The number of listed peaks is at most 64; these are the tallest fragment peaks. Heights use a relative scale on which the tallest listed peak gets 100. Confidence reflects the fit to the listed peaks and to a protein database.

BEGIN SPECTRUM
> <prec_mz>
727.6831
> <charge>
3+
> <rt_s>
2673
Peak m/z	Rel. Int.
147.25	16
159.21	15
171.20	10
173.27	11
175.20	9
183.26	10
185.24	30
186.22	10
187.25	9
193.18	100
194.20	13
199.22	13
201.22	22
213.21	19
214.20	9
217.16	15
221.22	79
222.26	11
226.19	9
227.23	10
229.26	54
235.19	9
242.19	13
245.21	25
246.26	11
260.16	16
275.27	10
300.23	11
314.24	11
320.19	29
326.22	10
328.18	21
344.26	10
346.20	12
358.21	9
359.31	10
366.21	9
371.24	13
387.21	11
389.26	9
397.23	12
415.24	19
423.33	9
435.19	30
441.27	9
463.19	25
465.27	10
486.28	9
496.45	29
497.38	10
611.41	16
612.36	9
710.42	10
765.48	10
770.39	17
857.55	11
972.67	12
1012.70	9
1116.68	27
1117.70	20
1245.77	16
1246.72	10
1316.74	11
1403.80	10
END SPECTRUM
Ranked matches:
  GYVLDETSAEGSDFVDHLVK, 0.99
Modified residues: none
Formula: C96H145N23O35
Calculated mass: 2180.0273 Da
Explained intensity: 46%
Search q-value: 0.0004
Termini: one end was not made by the enzyme
Assignments: 147.25 -> y1; 193.18 -> a2; 221.22 -> b2; 229.26 -> y2-NH3; 246.26 -> y2; 320.19 -> b3; 359.31 -> y3; 496.45 -> y4; 497.38 -> y4 iso1; 611.41 -> y5; 612.36 -> y5 iso1; 710.42 -> y6; 857.55 -> y7; 972.67 -> y8; 1116.68 -> y10; 1117.70 -> y10 iso1; 1245.77 -> y11; 1246.72 -> y11 iso1; 1316.74 -> y12; 1403.80 -> y13

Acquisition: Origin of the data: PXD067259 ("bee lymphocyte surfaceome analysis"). The sample originates from Apis mellifera. Recorded for this sample: material: hemocytes; extract: cell-surface tryptic shaving peptides. Protease for the digest: trypsin. Recorded with HCD fragmentation (instrument: Orbitrap Exploris 240). Fragments were measured at unit resolution, so match them within 0.5 m/z.